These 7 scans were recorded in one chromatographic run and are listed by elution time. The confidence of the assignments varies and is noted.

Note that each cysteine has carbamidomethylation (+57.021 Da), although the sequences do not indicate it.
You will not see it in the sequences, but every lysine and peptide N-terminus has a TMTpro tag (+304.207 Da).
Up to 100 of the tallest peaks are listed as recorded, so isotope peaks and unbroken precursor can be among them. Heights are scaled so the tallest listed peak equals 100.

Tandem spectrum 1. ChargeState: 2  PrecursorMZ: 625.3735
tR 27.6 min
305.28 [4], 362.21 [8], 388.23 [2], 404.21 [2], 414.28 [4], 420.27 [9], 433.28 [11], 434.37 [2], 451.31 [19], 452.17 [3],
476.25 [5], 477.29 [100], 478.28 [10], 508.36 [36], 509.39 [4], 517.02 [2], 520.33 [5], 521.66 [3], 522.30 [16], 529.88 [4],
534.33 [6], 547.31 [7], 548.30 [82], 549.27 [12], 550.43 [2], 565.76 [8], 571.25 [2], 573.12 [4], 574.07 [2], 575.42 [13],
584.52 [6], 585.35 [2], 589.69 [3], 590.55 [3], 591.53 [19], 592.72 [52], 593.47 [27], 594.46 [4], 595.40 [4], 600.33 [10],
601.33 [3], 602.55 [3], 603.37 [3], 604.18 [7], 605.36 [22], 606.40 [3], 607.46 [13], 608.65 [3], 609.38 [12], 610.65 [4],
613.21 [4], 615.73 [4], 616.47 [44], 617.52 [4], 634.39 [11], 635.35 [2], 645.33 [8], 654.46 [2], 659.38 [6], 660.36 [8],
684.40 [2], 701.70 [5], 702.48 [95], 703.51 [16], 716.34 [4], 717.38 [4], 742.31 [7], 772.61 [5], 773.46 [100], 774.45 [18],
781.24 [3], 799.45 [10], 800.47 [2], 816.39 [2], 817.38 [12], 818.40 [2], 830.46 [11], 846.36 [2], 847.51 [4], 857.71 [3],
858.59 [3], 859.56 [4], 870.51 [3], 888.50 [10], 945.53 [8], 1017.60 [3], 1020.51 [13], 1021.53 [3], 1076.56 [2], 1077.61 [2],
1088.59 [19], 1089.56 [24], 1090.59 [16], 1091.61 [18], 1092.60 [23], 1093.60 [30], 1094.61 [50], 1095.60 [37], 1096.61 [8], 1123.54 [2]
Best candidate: GGQ[Deamidated]PGPK, probability 30%; other, probability 70%
Fragment assignments:
m/z 702.48: y4
m/z 548.30: b3 or y2
m/z 616.47: precursor-18^2
m/z 605.36: y3
m/z 451.31: y1
m/z 703.51: y4 M+1
m/z 433.28: y1-18
m/z 888.50: y6
m/z 799.45: b6
m/z 362.21: b1
m/z 645.33: b4
m/z 520.33: a3
m/z 606.40: y3 M+1
m/z 870.51: y6-18
m/z 452.17: y1 M+1
m/z 800.47: b6 M+1

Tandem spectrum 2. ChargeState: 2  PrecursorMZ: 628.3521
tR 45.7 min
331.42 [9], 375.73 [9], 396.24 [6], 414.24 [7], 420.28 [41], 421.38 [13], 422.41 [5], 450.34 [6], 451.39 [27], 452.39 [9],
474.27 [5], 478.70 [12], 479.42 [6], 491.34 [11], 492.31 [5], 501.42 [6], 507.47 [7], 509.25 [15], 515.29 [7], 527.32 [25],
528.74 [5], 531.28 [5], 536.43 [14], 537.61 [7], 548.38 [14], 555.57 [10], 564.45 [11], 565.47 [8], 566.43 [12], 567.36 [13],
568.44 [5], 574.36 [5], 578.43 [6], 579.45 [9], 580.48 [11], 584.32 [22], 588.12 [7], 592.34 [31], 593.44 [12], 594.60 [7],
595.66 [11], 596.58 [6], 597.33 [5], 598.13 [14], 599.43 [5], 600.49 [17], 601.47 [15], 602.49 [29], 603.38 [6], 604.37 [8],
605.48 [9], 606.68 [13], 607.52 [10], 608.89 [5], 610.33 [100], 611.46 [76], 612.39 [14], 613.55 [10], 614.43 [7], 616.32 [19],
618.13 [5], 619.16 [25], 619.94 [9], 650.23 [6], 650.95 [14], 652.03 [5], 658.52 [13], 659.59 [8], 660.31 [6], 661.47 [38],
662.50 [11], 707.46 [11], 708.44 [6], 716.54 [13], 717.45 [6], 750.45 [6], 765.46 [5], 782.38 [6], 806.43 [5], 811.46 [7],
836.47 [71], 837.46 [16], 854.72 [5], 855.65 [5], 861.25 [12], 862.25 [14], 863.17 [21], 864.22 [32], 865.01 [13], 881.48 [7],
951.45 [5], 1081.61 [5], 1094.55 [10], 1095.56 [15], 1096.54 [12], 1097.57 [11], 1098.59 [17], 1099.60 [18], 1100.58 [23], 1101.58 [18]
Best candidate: N[Deamidated]AGYAVSLR, probability 98%
Mass error: +0.3 ppm
Fragment assignments:
m/z 836.47: y8
m/z 420.28: b1
m/z 837.46: y8 M+1
m/z 548.38: b3
m/z 421.38: b1 M+1
m/z 491.34: b2
m/z 881.48: b6
m/z 782.38: b5
m/z 531.28: b3-17
m/z 1081.61: b8
m/z 492.31: b2 M+1
m/z 951.45: b7-17

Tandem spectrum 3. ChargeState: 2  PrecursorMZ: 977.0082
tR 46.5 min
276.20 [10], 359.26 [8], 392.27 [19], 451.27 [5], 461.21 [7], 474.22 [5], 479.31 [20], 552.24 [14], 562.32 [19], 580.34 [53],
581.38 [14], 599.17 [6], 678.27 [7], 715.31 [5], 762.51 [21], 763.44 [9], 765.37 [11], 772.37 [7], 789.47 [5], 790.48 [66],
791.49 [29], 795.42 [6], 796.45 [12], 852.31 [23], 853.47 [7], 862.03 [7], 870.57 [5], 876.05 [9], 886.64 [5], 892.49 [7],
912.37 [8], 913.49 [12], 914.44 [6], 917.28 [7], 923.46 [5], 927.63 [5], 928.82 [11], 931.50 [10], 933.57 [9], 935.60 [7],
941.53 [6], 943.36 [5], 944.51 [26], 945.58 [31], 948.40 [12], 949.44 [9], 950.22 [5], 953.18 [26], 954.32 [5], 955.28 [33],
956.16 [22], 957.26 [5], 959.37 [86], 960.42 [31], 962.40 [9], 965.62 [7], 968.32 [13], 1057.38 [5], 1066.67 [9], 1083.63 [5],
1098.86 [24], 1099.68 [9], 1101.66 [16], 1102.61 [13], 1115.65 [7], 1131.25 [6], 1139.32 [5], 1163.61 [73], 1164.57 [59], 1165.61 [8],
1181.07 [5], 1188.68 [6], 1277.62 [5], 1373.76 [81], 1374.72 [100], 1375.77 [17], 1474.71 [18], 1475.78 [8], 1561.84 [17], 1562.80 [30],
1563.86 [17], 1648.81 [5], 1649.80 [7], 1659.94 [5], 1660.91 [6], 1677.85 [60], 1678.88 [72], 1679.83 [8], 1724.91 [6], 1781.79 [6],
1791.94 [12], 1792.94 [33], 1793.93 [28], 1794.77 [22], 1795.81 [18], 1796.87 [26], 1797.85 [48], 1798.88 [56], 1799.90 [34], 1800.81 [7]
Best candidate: SSTPLPTISSSAEN[Deamidated]TR, probability 98%
Mass error: -0.2 ppm
Fragment assignments:
m/z 1373.76: y13
m/z 1163.61: y11
m/z 1678.88: b14 M+1
m/z 790.48: b5
m/z 1677.85: b14
m/z 1164.57: y11 M+1
m/z 580.34: b3
m/z 1562.80: b13
m/z 791.49: b5 M+1
m/z 852.31: y8
m/z 762.51: a5
m/z 479.31: b2
m/z 392.27: b1
m/z 562.32: b3-18
m/z 1474.71: y14
m/z 1563.86: b13 M+1
m/z 1561.84: y15
m/z 1101.66: b8
m/z 552.24: a3
m/z 581.38: b3 M+1
m/z 968.32: precursor-18^2
m/z 1102.61: b8 M+1
m/z 948.40: y9-17
m/z 765.37: y7
m/z 276.20: y2
m/z 1066.67: y10
m/z 949.44: y9-17 M+1
m/z 1475.78: y14 M+1
m/z 1649.80: a14
m/z 678.27: y6
m/z 853.47: y8 M+1
m/z 461.21: b2-18
m/z 1188.68: b9
m/z 1659.94: b14-18
m/z 1083.63: b8-18
m/z 474.22: y9-18^2
m/z 451.27: a2

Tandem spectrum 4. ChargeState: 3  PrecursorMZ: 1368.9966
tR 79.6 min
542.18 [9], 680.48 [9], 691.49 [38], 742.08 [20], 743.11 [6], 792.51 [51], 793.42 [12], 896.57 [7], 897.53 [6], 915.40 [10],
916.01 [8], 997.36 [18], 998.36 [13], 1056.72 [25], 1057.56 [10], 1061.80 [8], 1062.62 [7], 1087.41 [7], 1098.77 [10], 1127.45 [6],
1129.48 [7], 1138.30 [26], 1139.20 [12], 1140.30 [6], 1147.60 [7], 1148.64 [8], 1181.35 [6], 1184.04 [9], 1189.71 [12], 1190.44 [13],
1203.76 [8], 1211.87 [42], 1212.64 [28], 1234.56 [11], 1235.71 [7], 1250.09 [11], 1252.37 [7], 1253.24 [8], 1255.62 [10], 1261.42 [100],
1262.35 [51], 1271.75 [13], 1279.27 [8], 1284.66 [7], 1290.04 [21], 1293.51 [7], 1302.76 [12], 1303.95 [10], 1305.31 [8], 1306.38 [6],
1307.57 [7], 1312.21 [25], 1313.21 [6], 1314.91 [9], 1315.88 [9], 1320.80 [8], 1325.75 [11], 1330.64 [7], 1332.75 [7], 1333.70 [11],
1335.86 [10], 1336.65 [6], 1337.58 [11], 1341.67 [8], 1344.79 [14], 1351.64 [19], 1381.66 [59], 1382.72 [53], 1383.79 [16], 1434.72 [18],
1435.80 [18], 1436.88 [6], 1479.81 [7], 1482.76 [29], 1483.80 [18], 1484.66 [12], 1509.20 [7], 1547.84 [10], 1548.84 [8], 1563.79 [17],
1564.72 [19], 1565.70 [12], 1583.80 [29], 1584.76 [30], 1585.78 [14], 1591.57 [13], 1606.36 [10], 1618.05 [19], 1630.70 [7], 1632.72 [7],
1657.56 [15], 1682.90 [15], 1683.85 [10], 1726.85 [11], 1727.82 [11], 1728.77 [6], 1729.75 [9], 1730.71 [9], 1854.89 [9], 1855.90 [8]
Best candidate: MQDLPEESSLEYQQEYFVTTPGTETSETQK isolated at M+1, probability 30%; MQDLPEESSLEYQQ[Deamidated]EYFVTTPGTETSETQK, probability 25%; MQDLPEESSLEYQ[Deamidated]QEYFVTTPGTETSETQK, probability 25%; other, probability 20%
Fragment assignments (first sequence):
m/z 1261.42: b18^2
m/z 1381.66: y10
m/z 1382.72: y10 M+1
m/z 792.51: b4 or y12^2
m/z 1211.87: b17^2
m/z 691.49: y10^2
m/z 1584.76: y12 M+1
m/z 1583.80: y12
m/z 1482.76: y11
m/z 1138.30: b16^2
m/z 1056.72: b15^2
m/z 742.08: y11^2
m/z 1564.72: b11 M+1
m/z 1435.80: y22^2
m/z 1483.80: y11 M+1
m/z 1434.72: b10
m/z 1563.79: b11
m/z 1682.90: y13
m/z 1302.76: b19-18^2
m/z 1189.71: y18^2
m/z 1727.82: b12 M+1
m/z 1234.56: b8
m/z 1726.85: b12
m/z 1683.85: y13 M+1
m/z 1335.86: y20^2
m/z 680.48: y3
m/z 1854.89: b13
m/z 1061.80: y16^2
m/z 1855.90: b13 M+1
m/z 896.57: y5
m/z 1147.60: b7
m/z 1284.66: y9
m/z 1235.71: b8 M+1

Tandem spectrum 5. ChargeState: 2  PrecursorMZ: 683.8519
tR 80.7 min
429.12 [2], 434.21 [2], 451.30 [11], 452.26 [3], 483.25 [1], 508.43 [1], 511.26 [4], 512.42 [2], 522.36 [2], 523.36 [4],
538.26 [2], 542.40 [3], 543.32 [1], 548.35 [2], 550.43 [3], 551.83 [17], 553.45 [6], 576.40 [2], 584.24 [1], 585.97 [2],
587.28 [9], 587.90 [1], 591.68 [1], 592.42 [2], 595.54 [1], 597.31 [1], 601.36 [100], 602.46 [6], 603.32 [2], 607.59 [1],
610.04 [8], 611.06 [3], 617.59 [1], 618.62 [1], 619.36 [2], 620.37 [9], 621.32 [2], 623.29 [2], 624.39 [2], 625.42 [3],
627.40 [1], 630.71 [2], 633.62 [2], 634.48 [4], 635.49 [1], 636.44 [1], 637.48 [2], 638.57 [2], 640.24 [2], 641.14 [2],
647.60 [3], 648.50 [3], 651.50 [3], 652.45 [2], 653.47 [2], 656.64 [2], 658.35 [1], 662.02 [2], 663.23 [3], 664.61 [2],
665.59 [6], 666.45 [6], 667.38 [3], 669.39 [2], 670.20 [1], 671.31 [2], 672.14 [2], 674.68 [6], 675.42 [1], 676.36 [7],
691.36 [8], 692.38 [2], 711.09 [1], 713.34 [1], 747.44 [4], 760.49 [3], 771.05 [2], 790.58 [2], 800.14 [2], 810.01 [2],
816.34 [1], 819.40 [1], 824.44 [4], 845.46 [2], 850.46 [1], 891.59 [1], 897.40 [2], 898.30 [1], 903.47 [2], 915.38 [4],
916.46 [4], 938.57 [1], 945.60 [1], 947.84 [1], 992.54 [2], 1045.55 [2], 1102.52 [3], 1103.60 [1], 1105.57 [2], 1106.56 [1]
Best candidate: EWAPGAEGVF, probability 99%
Mass error: +0.2 ppm
Fragment assignments:
m/z 451.30: y4
m/z 620.37: b2
m/z 691.36: b3
m/z 676.36: y7
m/z 916.46: b6
m/z 747.44: y8
m/z 915.38: y9-18
m/z 1102.52: b8
m/z 760.49: a4
m/z 452.26: y4 M+1
m/z 592.42: a2
m/z 692.38: b3 M+1
m/z 522.36: y5
m/z 621.32: b2 M+1
m/z 1103.60: b8 M+1

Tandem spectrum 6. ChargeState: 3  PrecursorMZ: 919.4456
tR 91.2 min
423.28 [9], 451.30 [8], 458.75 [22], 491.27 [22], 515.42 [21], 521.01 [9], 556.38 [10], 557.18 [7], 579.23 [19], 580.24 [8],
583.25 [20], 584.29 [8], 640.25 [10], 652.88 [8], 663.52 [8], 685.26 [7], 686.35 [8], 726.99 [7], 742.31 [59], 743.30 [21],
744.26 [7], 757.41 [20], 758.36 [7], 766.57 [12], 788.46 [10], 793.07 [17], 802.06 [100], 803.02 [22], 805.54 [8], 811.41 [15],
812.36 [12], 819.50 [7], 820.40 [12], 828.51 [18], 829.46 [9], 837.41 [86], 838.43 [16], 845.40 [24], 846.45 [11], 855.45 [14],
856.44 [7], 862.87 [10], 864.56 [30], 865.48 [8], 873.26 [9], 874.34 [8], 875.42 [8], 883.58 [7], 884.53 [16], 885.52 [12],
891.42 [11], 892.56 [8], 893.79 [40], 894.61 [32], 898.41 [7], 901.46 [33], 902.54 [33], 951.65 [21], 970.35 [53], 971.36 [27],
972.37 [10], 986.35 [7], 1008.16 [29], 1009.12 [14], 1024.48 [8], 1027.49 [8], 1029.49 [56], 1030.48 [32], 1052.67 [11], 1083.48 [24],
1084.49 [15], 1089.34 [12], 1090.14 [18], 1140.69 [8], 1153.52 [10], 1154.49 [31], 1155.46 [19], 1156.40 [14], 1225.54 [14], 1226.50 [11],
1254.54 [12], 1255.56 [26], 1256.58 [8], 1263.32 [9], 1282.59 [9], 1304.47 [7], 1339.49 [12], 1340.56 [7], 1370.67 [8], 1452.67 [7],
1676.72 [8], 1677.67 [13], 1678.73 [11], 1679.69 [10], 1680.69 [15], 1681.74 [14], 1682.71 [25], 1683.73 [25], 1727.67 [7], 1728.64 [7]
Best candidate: ADPQEAIN[Deamidated]CLNAAIDIYTDMGR, probability 95%
Mass error: +1.2 ppm
Fragment assignments:
m/z 802.06: b12^2
m/z 837.41: b13^2
m/z 742.31: y6
m/z 1029.49: b7
m/z 970.35: y8
m/z 893.79: b14^2
m/z 1030.48: b7 M+1
m/z 1154.49: y10
m/z 864.56: y15^2
m/z 1008.16: b16^2
m/z 971.36: y8 M+1
m/z 845.40: b5
m/z 1083.48: y9
m/z 491.27: b2
m/z 743.30: y6 M+1
m/z 951.65: b15^2
m/z 757.41: b11-18^2
m/z 579.23: y5
m/z 1155.46: y10 M+1
m/z 793.07: b12-18^2
m/z 1084.49: y9 M+1
m/z 1225.54: y11
m/z 855.45: y7
m/z 766.57: b11^2
m/z 1339.49: y12
m/z 846.45: b5 M+1
m/z 1226.50: y11 M+1
m/z 1263.32: b20^2
m/z 1282.59: b21-18^2
m/z 580.24: y5 M+1
m/z 652.88: b9^2
m/z 1727.67: y15
m/z 856.44: y7 M+1
m/z 1728.64: y15 M+1
m/z 1304.47: b9
m/z 1340.56: y12 M+1
m/z 726.99: y13^2
m/z 898.41: b6-18
m/z 1452.67: y13

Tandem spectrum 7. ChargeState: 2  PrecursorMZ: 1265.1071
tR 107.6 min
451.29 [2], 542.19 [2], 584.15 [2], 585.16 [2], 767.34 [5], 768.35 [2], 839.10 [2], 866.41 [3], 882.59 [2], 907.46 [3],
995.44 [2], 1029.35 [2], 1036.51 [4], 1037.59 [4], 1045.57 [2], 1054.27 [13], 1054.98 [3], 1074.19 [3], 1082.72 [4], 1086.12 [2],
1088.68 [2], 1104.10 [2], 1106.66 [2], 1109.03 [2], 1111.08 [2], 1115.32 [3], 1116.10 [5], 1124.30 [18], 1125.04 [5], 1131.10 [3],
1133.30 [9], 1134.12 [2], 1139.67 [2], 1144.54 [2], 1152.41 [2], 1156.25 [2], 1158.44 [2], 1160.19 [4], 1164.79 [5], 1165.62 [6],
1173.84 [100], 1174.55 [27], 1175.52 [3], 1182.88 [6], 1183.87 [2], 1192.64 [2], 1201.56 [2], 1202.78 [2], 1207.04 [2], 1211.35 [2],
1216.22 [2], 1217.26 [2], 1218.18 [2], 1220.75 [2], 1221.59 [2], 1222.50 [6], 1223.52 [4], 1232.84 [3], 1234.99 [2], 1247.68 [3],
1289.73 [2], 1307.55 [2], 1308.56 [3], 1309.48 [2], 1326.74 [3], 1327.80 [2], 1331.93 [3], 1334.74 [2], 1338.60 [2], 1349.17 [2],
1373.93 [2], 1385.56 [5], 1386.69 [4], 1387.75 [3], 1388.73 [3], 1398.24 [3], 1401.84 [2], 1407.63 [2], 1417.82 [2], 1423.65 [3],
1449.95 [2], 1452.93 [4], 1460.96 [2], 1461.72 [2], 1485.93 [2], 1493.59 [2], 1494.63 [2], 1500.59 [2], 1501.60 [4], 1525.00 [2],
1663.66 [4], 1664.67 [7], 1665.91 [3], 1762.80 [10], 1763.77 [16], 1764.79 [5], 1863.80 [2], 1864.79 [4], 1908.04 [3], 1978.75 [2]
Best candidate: LIDNFEGEYDYVTNEGTVF, probability 90%
Mass error: +3.0 ppm
Fragment assignments:
m/z 1762.80: b12
m/z 1222.50: b8
m/z 767.34: y7
m/z 1385.56: b9
m/z 1386.69: b9 M+1
m/z 1223.52: b8 M+1
m/z 1663.66: b11
m/z 1036.51: b6
m/z 907.46: b5
m/z 866.41: y8
m/z 1500.59: b10
m/z 1144.54: y10
m/z 768.35: y7 M+1
m/z 1307.55: y11
m/z 1863.80: b13

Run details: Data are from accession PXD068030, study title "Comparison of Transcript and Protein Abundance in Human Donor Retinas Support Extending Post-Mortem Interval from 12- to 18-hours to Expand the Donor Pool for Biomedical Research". The specimen is from Homo sapiens. Conditions of this sample: material: retina (macular punch inferior to fovea); mixed in multiplex: post-mortem interval 12 h and 18 h, 7 donors; fraction: high pH fraction 21% acetonitrile. The proteins underwent trypsin digestion. The peptide ions were fragmented by CID; the mass spectrometer was Orbitrap Eclipse. Fragment tolerance: 0.5 m/z.